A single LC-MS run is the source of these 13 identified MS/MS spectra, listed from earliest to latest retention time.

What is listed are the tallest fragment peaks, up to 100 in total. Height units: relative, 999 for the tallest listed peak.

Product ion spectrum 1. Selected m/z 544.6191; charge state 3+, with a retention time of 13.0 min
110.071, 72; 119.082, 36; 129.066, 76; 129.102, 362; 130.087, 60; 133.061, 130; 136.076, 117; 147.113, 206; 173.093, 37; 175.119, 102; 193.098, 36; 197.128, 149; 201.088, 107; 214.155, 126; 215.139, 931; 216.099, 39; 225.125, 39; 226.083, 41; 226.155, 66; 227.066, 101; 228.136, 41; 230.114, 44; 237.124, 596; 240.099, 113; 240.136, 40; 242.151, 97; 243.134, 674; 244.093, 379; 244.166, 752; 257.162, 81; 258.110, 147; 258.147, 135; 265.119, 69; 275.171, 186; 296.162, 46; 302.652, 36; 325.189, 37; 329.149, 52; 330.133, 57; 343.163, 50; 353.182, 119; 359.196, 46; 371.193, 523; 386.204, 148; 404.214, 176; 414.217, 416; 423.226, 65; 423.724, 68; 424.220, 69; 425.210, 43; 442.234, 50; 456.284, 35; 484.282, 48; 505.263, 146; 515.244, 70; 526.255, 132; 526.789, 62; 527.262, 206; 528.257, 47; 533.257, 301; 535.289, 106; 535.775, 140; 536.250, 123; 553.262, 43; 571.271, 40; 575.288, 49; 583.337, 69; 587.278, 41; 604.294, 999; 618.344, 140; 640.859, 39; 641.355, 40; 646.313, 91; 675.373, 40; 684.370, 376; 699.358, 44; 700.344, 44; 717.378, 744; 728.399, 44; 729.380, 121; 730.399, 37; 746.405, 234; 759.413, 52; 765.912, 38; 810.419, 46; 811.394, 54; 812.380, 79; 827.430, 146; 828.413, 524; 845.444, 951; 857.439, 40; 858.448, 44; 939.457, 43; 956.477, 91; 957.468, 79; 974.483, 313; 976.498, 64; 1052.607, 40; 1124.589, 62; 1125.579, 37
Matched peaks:
y1 +K 147.113
y2 +P 244.166
y10^2 526.789
y11^2 +I 583.337
y12^2 +D 640.859
y13^2 +S 684.370
y14^2 +Y 765.912
b2 +TY 265.119
y1-H2O 129.102
y1-NH3 130.087
y2-H2O 226.155
y13-H2O^2 675.373
a2 237.124
Imm-H 110.071
Imm-Y 136.076
y12^2 13C 641.355
Sequence: TYSDISSHQGALKPK
Estimated confidence: almost certain, 99%
Alternative assignments: -
Modifications: none | Protein: RNA exonuclease 4 (Rexo4, Q6PAQ4) | Protein positions: 172-186 | Order not fixed by the main ion series: S6-K13
Likely co-fragmented peptide: LEQIAEEQK, charge 2, m/z 544.29; its peaks: b2 243.134, y2 275.171, b3 371.193, y3 404.214, y4 533.257, y5 604.294, y6 717.378, y7 845.444, y8 974.483

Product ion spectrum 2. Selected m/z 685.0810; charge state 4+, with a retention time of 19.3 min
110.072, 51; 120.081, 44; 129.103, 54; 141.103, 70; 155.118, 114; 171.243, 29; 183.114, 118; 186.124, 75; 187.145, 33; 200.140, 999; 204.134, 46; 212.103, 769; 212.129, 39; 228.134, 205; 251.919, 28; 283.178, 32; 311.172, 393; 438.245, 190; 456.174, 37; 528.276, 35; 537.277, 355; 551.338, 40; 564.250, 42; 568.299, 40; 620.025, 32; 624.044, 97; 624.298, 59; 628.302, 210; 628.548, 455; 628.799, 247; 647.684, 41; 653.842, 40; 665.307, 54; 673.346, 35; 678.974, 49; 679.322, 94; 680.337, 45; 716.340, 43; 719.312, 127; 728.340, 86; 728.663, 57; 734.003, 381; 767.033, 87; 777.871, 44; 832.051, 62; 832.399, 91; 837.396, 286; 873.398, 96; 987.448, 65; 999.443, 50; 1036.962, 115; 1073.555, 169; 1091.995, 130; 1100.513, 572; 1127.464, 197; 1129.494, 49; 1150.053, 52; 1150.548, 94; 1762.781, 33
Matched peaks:
y2 +GK 204.134
y4 +PH 438.245
y5 +L 551.338
y10 1073.555
y10^2 537.277
y13^2 +NED 716.340
y15^2 +NK 837.396
y18^2 +NDA 987.448
y20^2 +PE 1100.513
y20^3 734.003
y21^2 +V 1150.053
y21^3 767.033
y23^4 +PN 628.302
b2 +NI 228.134
b21^2 1150.548
y1-H2O 129.103
y2-H2O 186.124
y10-H2O^2 528.276
y20-NH3^2 1091.995
a2 200.140
internal-PN 212.103
internal-PNV 311.172
internal-PEND 456.174
Imm-H 110.072
y23^4 13C 628.548
y23^4 13C2 628.799
Sequence: NIPNVPENDANKNEDPSSNHLPHGK
Estimated confidence: highly likely, 90%
Alternative assignments: -
Modifications: none | Protein: Protein GOLM2 (Golm2, Q6P2L7) | Protein positions: 215-239 | Order not fixed by the main ion series: N1-I2, P3-N4, P6-E7, N8-A10, N11-K12, N13-D15, P16-H20, P22-H23, G24-K25

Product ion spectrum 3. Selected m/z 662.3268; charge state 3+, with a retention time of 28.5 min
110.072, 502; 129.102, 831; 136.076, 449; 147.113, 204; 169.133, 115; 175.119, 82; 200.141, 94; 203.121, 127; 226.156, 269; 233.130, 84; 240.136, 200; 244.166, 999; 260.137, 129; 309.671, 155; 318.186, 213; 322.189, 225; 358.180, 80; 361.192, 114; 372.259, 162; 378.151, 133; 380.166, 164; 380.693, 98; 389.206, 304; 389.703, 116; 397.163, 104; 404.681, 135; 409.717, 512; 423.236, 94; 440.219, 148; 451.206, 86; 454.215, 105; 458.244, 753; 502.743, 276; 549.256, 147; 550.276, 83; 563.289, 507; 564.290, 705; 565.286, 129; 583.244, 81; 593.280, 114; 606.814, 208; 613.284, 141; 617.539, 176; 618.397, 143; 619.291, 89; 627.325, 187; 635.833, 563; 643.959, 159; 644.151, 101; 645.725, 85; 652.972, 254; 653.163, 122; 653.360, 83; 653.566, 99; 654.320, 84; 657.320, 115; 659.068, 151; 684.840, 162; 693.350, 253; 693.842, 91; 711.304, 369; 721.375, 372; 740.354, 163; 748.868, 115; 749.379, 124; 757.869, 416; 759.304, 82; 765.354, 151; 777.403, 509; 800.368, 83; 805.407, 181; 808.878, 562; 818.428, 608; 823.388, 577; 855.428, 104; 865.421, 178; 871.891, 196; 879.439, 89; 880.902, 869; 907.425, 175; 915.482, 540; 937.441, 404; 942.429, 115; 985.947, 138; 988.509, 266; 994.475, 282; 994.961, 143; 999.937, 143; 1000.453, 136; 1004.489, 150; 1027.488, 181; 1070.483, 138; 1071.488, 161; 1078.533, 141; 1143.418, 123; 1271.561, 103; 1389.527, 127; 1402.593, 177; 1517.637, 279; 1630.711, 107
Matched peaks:
y1 +R 175.119
y6 721.375
y6^2 361.192
y7 +P 818.428
y7^2 409.717
y8 +P 915.482
y8^2 458.244
y9 +Y 1078.533
b3 +MQH 397.163
b4 +W 583.244
b5 +Q 711.304
b6^2 +P 404.681
b7 +V 907.425
b7^2 454.215
b8 +Y 1070.483
y12-NH3^2 693.350
internal-YPP 358.180
internal-HWQP 549.256
Imm-H 110.072
Imm-Y 136.076
b8 13C 1071.488
Sequence: MQHWQPVYPPPSHPQR
Estimated confidence: almost certain, 99%
Alternative assignments: -
Modifications: none | Protein: Protein PRRC2B (Prrc2b, Q7TPM1) | Protein positions: 660-675 | Order not fixed by the main ion series: M1-H3, P11-Q15
Likely co-fragmented peptide: LAHGGQVNLDMEDHRDEDFVKPK, charge 4, m/z 663.32; its peaks: y1 147.113, y2 244.166, b3 322.189, y3 372.259, b6 564.290, y5 618.397, b8 777.403

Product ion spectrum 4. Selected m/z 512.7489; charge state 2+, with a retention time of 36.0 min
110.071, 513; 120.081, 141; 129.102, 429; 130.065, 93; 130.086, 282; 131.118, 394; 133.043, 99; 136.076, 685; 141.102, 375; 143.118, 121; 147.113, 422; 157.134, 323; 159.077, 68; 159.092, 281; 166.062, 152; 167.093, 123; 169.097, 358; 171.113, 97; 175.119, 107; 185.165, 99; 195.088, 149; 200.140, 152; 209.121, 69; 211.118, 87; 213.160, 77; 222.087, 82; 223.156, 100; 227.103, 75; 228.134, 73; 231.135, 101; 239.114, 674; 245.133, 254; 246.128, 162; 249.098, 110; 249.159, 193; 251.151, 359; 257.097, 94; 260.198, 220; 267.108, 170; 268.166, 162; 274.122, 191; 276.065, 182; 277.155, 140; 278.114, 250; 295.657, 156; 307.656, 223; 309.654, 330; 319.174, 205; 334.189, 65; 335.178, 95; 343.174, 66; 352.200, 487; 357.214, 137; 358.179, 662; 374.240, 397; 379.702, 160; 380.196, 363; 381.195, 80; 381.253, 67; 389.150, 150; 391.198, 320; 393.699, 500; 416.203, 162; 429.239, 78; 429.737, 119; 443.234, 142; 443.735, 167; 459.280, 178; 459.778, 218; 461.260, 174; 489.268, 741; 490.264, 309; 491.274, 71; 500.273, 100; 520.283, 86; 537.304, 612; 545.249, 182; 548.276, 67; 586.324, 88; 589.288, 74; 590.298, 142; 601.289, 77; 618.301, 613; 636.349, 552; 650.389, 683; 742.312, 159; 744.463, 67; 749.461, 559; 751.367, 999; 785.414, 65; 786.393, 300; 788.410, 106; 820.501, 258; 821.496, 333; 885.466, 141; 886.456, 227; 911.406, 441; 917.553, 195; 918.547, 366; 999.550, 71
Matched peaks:
y1 +R 175.119
y3 +SG 319.174
y6 +FGI 636.349
y7 +D 751.367
y8 +C[Carbamidomethyl] 911.406
b2 +LC[Carbamidomethyl] 274.122
b3 +D 389.150
a2 246.128
Imm-F 120.081
Imm-C(cam) 133.043
Sequence: LC[Carbamidomethyl]DFGISGR
Estimated confidence: highly likely, 90%
Alternative assignments: -
Modifications: carbamidomethylation on C2 | Protein: Dual specificity mitogen-activated protein kinase kinase 7 (Map2k7, Q8CE90) | Protein positions: 275-283 | Order not fixed by the main ion series: F4-I6, S7-G8

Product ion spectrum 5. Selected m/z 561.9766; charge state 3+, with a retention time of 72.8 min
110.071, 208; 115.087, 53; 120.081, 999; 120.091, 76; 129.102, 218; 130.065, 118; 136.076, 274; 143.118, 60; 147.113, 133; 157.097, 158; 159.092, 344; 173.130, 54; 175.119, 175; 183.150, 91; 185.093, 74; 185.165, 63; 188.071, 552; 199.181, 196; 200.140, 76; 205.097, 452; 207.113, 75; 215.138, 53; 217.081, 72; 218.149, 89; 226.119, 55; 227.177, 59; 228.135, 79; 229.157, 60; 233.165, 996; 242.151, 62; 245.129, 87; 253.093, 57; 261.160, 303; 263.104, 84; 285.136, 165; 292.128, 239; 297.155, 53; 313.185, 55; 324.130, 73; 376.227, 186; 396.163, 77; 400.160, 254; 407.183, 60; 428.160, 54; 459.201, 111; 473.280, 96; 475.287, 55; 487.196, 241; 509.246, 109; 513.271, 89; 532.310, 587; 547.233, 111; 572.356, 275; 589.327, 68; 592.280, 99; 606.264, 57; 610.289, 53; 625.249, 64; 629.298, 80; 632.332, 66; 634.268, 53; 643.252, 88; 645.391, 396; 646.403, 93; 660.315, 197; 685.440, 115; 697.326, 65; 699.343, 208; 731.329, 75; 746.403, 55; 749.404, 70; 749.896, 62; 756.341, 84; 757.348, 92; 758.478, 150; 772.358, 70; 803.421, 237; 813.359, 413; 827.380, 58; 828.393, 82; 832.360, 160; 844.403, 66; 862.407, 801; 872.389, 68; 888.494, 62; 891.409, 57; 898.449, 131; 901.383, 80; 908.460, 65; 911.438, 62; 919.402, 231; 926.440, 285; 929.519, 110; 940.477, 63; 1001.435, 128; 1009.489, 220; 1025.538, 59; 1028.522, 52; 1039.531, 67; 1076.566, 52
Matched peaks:
y1 +K 147.113
y2 +A 218.149
y5 +VSA 475.287
y6 +G 532.310
y7 +L 645.391
y8 +L 758.478
b3 +GHE 324.130
b6 +MTS 643.252
b7 +I 756.341
b8 +G 813.359
b8^2 407.183
b9 +L 926.440
b10 +L 1039.531
y1-H2O 129.102
y2-H2O 200.140
b6-H2O 625.249
a9 898.449
Imm-H 110.071
Sequence: GHEMTSIGLLLGVSAAK
Estimated confidence: almost certain, 99%
Alternative assignments: -
Modifications: none | Protein: Anaphase-promoting complex subunit 1 (Anapc1, P53995) | Protein positions: 1200-1216 | Order not fixed by the main ion series: G1-E3, M4-S6, V13-A15

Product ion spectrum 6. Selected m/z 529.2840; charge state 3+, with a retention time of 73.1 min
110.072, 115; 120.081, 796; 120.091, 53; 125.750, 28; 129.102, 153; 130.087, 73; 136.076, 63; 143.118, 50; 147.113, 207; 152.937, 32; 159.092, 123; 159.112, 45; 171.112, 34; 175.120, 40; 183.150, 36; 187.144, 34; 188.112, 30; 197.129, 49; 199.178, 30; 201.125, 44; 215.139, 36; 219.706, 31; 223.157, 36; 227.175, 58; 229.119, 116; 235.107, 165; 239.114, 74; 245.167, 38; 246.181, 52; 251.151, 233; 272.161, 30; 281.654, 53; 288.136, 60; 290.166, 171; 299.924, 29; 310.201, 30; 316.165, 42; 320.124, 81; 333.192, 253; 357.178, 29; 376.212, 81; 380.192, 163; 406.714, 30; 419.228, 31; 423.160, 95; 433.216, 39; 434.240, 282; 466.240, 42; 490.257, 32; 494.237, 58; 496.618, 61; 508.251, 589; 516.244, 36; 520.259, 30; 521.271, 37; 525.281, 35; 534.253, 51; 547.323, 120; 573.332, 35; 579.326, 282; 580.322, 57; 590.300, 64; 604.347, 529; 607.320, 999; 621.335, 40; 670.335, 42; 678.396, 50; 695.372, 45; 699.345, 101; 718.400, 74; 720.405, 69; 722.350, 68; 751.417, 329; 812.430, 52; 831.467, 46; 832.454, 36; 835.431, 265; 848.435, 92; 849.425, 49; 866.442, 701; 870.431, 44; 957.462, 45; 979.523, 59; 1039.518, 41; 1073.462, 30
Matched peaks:
y1 +K 147.113
y2 +W 333.192
y3 +T 434.240
y4 +L 547.323
y5 +G 604.347
y6 +F 751.417
y6^2 376.212
y7 +D 866.442
y8 +L 979.523
b2 +LH 251.151
b3 +E 380.192
b4 +Q 508.251
b5 +V 607.320
b6 +L 720.405
b7 +D 835.431
b9 +FG 1039.518
b9^2 520.259
y1-H2O 129.102
y1-NH3 130.087
y2-NH3 316.165
y7-H2O 848.435
b5-NH3 590.300
a2 223.157
a5 579.326
internal-GL-CO 143.118
internal-GL 171.112
internal-LT-CO 187.144
internal-LT-H2O 197.129
internal-LD-CO 201.125
internal-LT 215.139
internal-LD 229.119
internal-GLT 272.161
internal-TW 288.136
internal-DFG 320.124
internal-EQV 357.178
internal-FGLT 419.228
internal-HEQV 494.237
Imm-H 110.072
Imm-F 120.081
Imm-W 159.092
Sequence: LHEQVLDFGLTWK
Estimated confidence: almost certain, 99%
Alternative assignments: -
Modifications: none | Protein: Activating signal cointegrator 1 complex subunit 3 (Ascc3, E9PZJ8) | Protein positions: 36-48 | Order not fixed by the main ion series: L1-H2

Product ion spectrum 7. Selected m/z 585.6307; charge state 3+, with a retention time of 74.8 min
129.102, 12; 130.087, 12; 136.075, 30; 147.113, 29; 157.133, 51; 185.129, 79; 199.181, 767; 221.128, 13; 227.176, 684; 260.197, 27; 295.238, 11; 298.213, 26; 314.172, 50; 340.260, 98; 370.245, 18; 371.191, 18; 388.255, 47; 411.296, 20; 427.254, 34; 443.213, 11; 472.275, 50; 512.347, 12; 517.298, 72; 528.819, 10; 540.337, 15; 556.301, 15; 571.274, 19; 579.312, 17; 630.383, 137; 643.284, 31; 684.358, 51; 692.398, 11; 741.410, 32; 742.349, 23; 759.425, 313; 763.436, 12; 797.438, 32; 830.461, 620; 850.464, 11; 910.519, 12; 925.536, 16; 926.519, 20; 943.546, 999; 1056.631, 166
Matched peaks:
y1 +K 147.113
y5 579.312
y6 +I 692.398
y7 +A 763.436
y8 +S 850.464
b6 643.284
b7 +V 742.349
y1-H2O 129.102
y1-NH3 130.087
Imm-Y 136.075
Sequence: HYAGDVVYSAIGFIDK
Estimated confidence: highly likely, 90%
Alternative assignments: -
Modifications: none | Protein: Unconventional myosin-Id (Myo1d, Q5SYD0) | Protein positions: 507-522 | Order not fixed by the main ion series: H1-V6, G12-D15
Likely co-fragmented peptide: ILLAELEQLK, charge 2, m/z 585.36; its peaks: b2 227.176, y2 260.197, b3 340.260, y3 388.255, b4 411.296, y4 517.298, b5 540.337, y5 630.383, y6 759.425, y7 830.461, b8 910.519, y8 943.546, y9 1056.631

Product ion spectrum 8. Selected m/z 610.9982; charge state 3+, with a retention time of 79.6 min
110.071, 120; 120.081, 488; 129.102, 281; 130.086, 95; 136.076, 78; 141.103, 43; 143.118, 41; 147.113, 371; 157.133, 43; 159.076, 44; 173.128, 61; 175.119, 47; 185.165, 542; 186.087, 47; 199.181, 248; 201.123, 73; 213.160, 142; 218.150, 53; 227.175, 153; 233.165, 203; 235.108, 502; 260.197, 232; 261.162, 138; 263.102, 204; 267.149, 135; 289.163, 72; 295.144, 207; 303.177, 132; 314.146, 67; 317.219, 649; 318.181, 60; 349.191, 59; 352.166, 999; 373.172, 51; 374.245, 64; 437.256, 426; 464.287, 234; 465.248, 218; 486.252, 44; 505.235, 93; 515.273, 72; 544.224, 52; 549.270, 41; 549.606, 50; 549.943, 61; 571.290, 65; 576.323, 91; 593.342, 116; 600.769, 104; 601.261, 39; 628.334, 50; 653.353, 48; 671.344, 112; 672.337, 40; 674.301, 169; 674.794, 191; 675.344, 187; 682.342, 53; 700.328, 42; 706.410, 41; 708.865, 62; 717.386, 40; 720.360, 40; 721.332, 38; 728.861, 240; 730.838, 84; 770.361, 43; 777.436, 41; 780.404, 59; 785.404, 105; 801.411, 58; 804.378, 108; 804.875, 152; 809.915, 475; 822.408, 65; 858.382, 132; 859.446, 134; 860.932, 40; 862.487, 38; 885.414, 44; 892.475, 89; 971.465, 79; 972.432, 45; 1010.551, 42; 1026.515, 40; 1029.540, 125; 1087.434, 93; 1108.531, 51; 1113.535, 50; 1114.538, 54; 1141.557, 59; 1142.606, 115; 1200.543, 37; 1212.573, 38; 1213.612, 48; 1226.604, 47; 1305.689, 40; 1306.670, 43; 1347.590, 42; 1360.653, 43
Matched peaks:
y1 +K 147.113
y2 +I 260.197
y6 706.410
y7 +A 777.436
y8 +D 892.475
y9 +H 1029.540
y9^2 515.273
y10 +L 1142.606
y11 +Y 1305.689
y11^2 653.353
y12^2 +Q 717.386
y14^2 +GQ 809.915
y15^2 +V 859.446
b2 +LV 213.160
y1-H2O 129.102
y1-NH3 130.086
y12-NH3^2 708.865
y14-NH3^2 801.411
b6-H2O 671.344
b6-NH3 672.337
b7-NH3 785.404
b10-NH3 1108.531
a2 185.165
internal-GQQ 314.146
Imm-H 110.071
Imm-F 120.081
Imm-Y 136.076
Sequence: LVGQQYLHDALGEFIK
Estimated confidence: almost certain, 98%
Alternative assignments: -
Modifications: none | Protein: RAS protein activator like 2 (Rasal2, E9PW37) | Protein positions: 531-546 | Order not fixed by the main ion series: G3-Q4, L11-F14

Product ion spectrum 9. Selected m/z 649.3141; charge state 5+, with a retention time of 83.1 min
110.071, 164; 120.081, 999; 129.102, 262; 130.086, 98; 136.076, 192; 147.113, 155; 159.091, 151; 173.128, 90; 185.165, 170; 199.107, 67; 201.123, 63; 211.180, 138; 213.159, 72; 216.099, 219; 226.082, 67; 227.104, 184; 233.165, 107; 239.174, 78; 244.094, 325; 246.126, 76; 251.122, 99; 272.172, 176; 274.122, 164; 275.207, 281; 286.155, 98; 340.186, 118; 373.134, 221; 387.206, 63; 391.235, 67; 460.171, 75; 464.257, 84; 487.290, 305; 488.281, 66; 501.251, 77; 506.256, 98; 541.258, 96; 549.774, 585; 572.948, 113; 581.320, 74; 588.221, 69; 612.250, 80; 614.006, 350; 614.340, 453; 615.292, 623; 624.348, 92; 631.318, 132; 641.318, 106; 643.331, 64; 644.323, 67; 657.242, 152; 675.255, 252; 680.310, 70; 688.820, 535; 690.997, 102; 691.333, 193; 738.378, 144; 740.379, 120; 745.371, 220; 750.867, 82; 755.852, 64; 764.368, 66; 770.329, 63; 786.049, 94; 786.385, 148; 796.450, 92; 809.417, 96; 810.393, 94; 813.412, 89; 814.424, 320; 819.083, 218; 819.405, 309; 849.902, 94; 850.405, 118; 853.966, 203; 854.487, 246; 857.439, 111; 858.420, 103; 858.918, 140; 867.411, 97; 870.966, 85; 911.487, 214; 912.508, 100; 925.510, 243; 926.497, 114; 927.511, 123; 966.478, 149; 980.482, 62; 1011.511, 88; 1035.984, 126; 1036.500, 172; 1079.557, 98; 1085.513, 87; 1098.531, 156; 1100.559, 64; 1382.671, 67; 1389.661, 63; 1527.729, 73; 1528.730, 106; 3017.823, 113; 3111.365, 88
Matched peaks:
y1 +K 147.113
y2 +K 275.207
y4 +PD 487.290
y5 +H 624.348
y6 +N 738.378
y8 +C[Carbamidomethyl]L 1011.511
y8^2 506.256
y9 +S 1098.531
y9^2 549.774
y10^2 +M 615.292
y11^2 +F 688.820
y12^2 +L 745.371
y14^2 +PE 858.420
y17^2 +HAF 1035.984
y17^3 690.997
y18^2 +V 1085.513
y19^3 +W 786.049
y20^3 +V 819.083
b2 +NE 244.094
b3 +E 373.134
b4 +S 460.171
b5 +Q 588.221
b6 +S 675.255
b13 1527.729
b13^2 764.368
y1-H2O 129.102
y1-NH3 130.086
y9-NH3^2 541.258
y11-NH3^2 680.310
y14-NH3^2 849.902
b2-H2O 226.082
b6-H2O 657.242
b7-H2O 770.329
b13-NH3^2 755.852
a2 216.099
internal-SI-CO 173.128
internal-IV-CO 185.165
internal-PE-CO 199.107
internal-SI 201.123
internal-IV 213.159
internal-PE 227.104
internal-C[Carbamidomethyl]L-CO 246.126
internal-C[Carbamidomethyl]L 274.122
internal-VW 286.155
internal-PEL 340.186
Imm-H 110.071
Imm-F 120.081
Imm-W 159.091
y17^3 13C 691.333
y19^3 13C 786.385
y14-NH3^2 13C 850.405
y14^2 13C 858.918
b13 13C 1528.730
Sequence: NEESQSIVWVHAFPELFMSC[Carbamidomethyl]LNHPDKK
Estimated confidence: almost certain, 99%
Alternative assignments: -
Modifications: carbamidomethylation on C20 | Protein: Ataxin-10 (Atxn10, P28658) | Protein positions: 146-172 | Order not fixed by the main ion series: N1-E2, H11-F13, P14-E15, C20-L21, P24-D25

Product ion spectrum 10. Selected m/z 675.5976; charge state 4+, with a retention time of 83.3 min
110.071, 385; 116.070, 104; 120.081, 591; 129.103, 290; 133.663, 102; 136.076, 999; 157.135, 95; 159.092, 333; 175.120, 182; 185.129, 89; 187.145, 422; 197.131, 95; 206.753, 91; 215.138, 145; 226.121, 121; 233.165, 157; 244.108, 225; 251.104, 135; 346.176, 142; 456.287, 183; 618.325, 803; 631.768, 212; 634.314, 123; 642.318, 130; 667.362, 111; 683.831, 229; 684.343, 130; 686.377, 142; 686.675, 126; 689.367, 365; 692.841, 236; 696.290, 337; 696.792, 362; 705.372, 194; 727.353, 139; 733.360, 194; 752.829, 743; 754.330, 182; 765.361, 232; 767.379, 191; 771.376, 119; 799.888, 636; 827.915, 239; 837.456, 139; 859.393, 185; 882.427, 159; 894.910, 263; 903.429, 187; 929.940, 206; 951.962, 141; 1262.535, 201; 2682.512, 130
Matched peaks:
y1 +R 175.120
y5 634.314
y6 +M 765.361
y10 1262.535
y10^2 631.768
y11^2 +E 696.290
y12^2 +L 752.829
y14^2 +NV 859.393
y15^2 +A 894.910
b2 +TI 215.138
b2-H2O 197.131
a2 187.145
internal-QTLI 456.287
Imm-H 110.071
y11^2 13C 696.792
Sequence: TIQQTLILANVLEAC[Carbamidomethyl]EHMTTEQR
Estimated confidence: highly likely, 90%
Alternative assignments: -
Modifications: carbamidomethylation on C15 | Protein: Exosome complex component RRP40 (Exosc3, Q7TQK4) | Protein positions: 242-264 | Order not fixed by the main ion series: T1-I2, Q3-L8, N10-V11, A14-H17, T19-Q22

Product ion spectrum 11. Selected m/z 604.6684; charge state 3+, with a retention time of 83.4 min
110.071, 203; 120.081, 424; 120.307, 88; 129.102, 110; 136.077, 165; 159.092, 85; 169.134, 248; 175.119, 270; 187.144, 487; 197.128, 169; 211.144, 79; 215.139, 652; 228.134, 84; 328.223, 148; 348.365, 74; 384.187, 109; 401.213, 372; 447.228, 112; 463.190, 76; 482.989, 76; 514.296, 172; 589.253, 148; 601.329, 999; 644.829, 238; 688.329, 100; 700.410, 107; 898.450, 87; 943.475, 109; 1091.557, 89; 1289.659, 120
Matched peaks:
y1 +R 175.119
y3 +PE 401.213
y4 +I 514.296
y5 +S 601.329
y8 +ENV 943.475
y11^2 +PTF 644.829
b2 +TL 215.139
b3 +L 328.223
y3-NH3 384.187
b2-H2O 197.128
a2 187.144
internal-LP 211.144
internal-PTFENV 688.329
Imm-F 120.081
Sequence: TLLPVPTFENVSIPER
Estimated confidence: almost certain, 99%
Alternative assignments: -
Modifications: none | Protein: Large ribosomal subunit protein uL16m (Mrpl16, Q99N93) | Protein positions: 32-47 | Order not fixed by the main ion series: T1-L2, P4-V5, P6-F8, E9-V11, P14-E15

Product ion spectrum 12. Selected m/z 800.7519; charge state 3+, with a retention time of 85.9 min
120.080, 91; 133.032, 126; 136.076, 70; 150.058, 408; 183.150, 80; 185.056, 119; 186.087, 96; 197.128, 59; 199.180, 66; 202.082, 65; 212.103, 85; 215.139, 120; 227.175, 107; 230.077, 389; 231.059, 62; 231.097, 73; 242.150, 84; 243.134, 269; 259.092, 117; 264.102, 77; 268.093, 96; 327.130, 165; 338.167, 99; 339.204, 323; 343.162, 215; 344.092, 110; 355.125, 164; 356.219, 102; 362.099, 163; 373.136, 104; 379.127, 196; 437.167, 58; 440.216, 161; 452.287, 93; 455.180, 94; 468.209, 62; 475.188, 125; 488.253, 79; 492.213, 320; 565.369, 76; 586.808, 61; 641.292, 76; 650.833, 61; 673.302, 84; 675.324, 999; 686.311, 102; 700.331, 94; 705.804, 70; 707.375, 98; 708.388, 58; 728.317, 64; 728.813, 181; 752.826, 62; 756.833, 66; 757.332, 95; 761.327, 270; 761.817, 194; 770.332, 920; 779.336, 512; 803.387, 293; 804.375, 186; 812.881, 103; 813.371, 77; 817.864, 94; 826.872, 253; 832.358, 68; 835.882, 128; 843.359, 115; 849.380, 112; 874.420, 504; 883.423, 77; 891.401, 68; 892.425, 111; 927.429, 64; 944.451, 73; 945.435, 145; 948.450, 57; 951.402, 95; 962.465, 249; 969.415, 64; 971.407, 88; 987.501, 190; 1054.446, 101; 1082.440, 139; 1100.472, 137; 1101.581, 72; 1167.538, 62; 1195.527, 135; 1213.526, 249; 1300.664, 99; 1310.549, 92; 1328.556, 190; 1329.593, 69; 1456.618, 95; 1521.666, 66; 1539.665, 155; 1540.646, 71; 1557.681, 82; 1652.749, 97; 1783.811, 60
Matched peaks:
y6 675.324
y6^2 338.167
y7 +Q 803.387
y8 +A 874.420
y9 +L 987.501
b2 +NA 186.087
b7 686.311
b8 +Y 849.380
b9 +L 962.465
b12 +PIQ 1300.664
b8-NH3 832.358
b9-H2O 944.451
b9-NH3 945.435
internal-PIQ 339.204
internal-LPIQ 452.287
internal-PIQLL 565.369
Imm-Y 136.076
Sequence: NADGSIQYLPIQLLAQPTAAC[Carbamidomethyl]R
Estimated confidence: highly likely, 90%
Alternative assignments: -
Modifications: carbamidomethylation on C21 | Protein: Unconventional myosin-IXb (Myo9b, Q9QY06) | Protein positions: 113-134 | Order not fixed by the main ion series: N1-A2, D3-Q7, P10-Q12, P17-R22

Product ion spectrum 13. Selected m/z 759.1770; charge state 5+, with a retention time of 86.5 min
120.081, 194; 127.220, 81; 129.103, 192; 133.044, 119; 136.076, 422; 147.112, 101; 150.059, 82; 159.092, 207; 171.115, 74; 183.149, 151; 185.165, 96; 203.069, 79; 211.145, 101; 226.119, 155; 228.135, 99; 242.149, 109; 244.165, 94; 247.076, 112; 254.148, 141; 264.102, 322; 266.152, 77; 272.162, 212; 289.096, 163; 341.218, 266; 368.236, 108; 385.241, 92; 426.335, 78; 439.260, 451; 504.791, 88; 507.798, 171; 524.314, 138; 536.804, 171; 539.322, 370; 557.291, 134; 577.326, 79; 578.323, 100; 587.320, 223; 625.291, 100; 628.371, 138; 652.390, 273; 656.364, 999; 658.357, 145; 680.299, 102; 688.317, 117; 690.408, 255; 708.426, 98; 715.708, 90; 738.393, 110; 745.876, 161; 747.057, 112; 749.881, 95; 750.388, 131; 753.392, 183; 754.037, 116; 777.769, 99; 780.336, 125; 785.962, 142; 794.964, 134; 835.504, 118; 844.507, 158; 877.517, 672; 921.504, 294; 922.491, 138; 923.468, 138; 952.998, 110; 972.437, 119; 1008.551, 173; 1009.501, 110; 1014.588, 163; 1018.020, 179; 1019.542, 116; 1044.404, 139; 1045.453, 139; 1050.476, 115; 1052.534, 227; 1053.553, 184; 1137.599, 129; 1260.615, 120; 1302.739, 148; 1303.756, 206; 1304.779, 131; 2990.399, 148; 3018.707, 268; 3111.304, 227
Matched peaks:
y1 +K 147.112
y2 +P 244.165
y3 +P 341.218
y3^2 171.115
y5 +PT 539.322
y6 +L 652.390
y8 +PQ 877.517
y8^2 439.260
y9 +M 1008.551
y10 +E 1137.599
b5 557.291
b6 +V 656.364
b9 +PPA 921.504
b10 +M 1052.534
b13^2 +YQF 745.876
y1-H2O 129.103
a6 628.371
internal-TGL-H2O 254.148
internal-PPA 266.152
internal-TGL 272.162
internal-PPAMYQ 688.317
Imm-F 120.081
Imm-C(cam) 133.044
Imm-Y 136.076
Sequence: KAEEVVPPAMYQFSQYVC[Carbamidomethyl]QQTGLEMPQLPTPPK
Estimated confidence: highly likely, 90%
Alternative assignments: -
Modifications: carbamidomethylation on C18 | Protein: MICOS complex subunit MIC13 (Micos13, Q8R404) | Protein positions: 43-75 | Order not fixed by the main ion series: K1-V5, P7-A9, Y11-F13, S14-L23, P26-Q27, P29-T30

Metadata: The sample material stems from Mus musculus. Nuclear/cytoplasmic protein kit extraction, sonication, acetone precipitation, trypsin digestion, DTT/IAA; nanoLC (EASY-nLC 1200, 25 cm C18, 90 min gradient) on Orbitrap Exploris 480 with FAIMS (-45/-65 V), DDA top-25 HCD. Sample details: material: primary myoblasts; genotype: floxed control (Tnf flox); time: 2 days differentiation; extract: nuclear protein fraction. The digestion used trypsin. MS instrument: Orbitrap Exploris 480 | fragmentation: HCD.